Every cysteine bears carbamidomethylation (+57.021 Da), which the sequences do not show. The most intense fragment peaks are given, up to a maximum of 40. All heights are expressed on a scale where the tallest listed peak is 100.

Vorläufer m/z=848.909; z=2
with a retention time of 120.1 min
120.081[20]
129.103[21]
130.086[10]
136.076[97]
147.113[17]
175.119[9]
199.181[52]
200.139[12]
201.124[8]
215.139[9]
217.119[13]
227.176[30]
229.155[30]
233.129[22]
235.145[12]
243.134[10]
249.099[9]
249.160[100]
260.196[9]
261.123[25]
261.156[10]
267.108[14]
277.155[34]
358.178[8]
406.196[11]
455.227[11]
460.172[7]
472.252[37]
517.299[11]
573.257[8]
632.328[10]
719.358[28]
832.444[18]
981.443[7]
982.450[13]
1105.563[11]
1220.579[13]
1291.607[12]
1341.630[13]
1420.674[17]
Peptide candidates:
* YIEADCLLSDQELK - 99%
Elemental formula: C73H117N17O27S
Monoisotopic mass: 1695.8026 Da
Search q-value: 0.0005
Observed mass: 1695.803 Da
Residues the ladder does not order: Y1-I2, C6-L7, Q11-E12
Assigned peaks: 249.16 -> a2, 136.08 -> immonium Y, 199.18 -> internal-LL-CO, 277.16 -> b2, 227.18 -> internal-LL, 719.36 -> y6, 129.10 -> y1-H2O, 832.44 -> y7, 147.11 -> y1, 1420.67 -> y12, 1220.58 -> y10, 1291.61 -> y11, 1105.56 -> y9, 517.30 -> y4, 406.20 -> b3, 130.09 -> y1-NH3, 632.33 -> y5, 243.13 -> internal-IE, 260.20 -> y2, 215.14 -> internal-IE-CO, 201.12 -> internal-LS

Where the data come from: Organisms in this study: Caenorhabditis elegans and Homo sapiens. The proteins had been digested by trypsin. Note that the data were acquired on Q Exactive HF with HCD fragmentation.